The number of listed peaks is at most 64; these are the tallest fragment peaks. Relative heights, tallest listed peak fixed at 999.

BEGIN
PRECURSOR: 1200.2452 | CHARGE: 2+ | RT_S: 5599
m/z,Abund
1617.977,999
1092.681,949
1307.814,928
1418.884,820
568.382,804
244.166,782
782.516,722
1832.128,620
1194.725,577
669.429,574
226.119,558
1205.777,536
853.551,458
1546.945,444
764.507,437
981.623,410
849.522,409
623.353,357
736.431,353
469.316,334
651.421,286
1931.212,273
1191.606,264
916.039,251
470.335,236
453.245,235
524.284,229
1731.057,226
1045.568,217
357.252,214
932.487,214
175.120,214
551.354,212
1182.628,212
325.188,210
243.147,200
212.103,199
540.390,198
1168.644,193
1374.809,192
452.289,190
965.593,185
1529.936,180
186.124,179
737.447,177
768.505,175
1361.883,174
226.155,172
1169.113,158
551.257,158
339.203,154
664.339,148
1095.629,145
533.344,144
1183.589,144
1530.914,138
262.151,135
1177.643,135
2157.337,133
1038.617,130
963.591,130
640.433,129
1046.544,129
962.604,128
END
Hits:
1. (+57.02)-LLGKVTIAQGGVLPNIQAVLLPK [leaning, 70%]
Matched peaks: y16 at 1617.977, y10 at 1092.681, b13 at 1307.814, y14 at 1418.884, b5 at 568.382, y2 at 244.166, b7 at 782.516, y18 at 1832.128, b12 at 1194.725, b6 at 669.429, y11 at 1205.777, b8 at 853.551, y15 at 1546.945, b7-H2O at 764.507, b9 at 981.623, internal PNIQAV at 623.353, b4 at 469.316, b6-H2O at 651.421, b18++ at 916.039, y4 at 470.335, internal PNIQ at 453.245, internal PNIQA at 524.284, y17 at 1731.057, y3 at 357.252, b5-NH3 at 551.354, internal LPN at 325.188, internal PN at 212.103, a5 at 540.390, b4-NH3 at 452.289, b19++ at 965.593, internal GK at 186.124, y7 at 768.505, y2-H2O at 226.155, b10 at 1038.617, b9-H2O at 963.591, y6 at 640.433

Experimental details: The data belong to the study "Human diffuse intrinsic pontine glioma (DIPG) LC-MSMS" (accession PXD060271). organism=Homo sapiens. The proteins were cleaved with trypsin. Mass spectrometer Q Exactive HF, fragmentation HCD.